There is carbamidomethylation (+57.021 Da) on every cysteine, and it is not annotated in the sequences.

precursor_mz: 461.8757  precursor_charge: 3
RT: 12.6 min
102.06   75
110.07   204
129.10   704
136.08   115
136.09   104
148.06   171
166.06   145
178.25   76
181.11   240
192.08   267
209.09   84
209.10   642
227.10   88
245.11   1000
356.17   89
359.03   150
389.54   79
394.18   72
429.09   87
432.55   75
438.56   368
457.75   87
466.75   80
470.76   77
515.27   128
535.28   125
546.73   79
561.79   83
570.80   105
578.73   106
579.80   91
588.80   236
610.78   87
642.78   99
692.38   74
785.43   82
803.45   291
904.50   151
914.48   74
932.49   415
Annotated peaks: y(1) +E = 148.06, y(9) 2+ = 578.73, y(10) 2+ +K = 642.78, y(9)-CH4SO 2+ = 546.73, y(10)-CH4SO 2+ = 610.78, imm(E) = 102.06
Candidates, best first:
1. VKDEKDDMKM[Oxidation]E (toss-up)
2. VKDEKDDM[Oxidation]KME (toss-up)
These differ only in where the modification sits.
From protein: Protein LLP homolog (LLPH, Q9BRT6); Measured neutral mass: 1382.605 Da

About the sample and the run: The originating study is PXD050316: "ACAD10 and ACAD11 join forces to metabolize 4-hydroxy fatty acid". The sample was taken from Homo sapiens. Sample details: material: cell lysate affinity pull-down; extract: anti-HA pull-down. Protein cleavage by Glu-C. Instrument and fragmentation method: Orbitrap Fusion Lumos, HCD.